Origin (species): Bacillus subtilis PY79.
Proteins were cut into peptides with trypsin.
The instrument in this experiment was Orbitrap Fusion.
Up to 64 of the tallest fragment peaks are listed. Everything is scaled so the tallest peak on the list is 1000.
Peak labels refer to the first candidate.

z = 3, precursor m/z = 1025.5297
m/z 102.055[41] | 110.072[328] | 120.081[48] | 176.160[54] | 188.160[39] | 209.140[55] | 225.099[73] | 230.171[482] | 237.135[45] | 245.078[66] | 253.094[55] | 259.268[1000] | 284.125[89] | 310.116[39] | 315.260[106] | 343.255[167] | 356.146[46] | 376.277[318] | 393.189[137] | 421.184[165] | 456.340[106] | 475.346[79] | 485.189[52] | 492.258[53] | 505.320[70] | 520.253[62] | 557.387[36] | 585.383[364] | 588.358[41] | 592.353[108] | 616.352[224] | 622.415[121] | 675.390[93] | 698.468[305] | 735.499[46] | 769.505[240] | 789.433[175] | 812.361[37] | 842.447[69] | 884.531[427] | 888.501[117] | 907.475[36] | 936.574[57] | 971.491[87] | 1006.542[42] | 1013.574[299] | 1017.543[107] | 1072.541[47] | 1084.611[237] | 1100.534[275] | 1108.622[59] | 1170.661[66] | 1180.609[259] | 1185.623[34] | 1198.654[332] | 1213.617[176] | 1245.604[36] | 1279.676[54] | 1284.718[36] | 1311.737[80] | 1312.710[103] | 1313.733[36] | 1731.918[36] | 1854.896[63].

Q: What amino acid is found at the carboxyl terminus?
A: Lysine, i.e. K.

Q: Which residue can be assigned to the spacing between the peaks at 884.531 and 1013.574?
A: Here the gap is 129.043, a match for glutamate (E) with its residue mass of 129.043.

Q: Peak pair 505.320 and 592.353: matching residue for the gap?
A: For a gap of 87.033, the match is serine (S), with residue mass 87.032.

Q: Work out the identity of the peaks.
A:
- 376.277: y(1)
- 505.320: y(2)
- 592.353: y(3)
- 1245.604: y(20)^2
- 343.255: b(1)
- 456.340: b(2)
- 585.383: b(3)
- 698.468: b(4)
- 769.505: b(5)
- 884.531: b(6)
- 1013.574: b(7)
- 1084.611: b(8)
- 1198.654: b(9)
- 1311.737: b(10)
- 1731.918: b(14)
- 675.390: y(4)-CH4SO
- 789.433: y(5)-CH4SO
- 888.501: y(6)-CH4SO
- 1017.543: y(7)-CH4SO
- 1180.609: y(8)-CH4SO
- 1279.676: y(9)-CH4SO
- 1213.617: y(20)-CH4SO^2
- 907.475: b(15)-NH3^2
- 315.260: a(1)
- 557.387: a(3)
- 1170.661: a(9)
- 209.140: int. HV-CO
- 225.099: int. DH-CO
- 237.135: int. HV
- 245.078: int. DE
- 253.094: int. DH
- 284.125: int. PAD
- 421.184: int. PADH
- 520.253: int. PADHV
- 102.055: Imm-E
- 110.072: Imm-H
- 230.171: cleaved tag

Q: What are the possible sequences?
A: [+229.1629]-ILELADEANIPADHVYEVNM[+15.9949]SEK[+229.1629] [secure, 98%]

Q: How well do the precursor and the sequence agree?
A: The error is -0.4 ppm relative to the theoretical m/z of 1025.5301.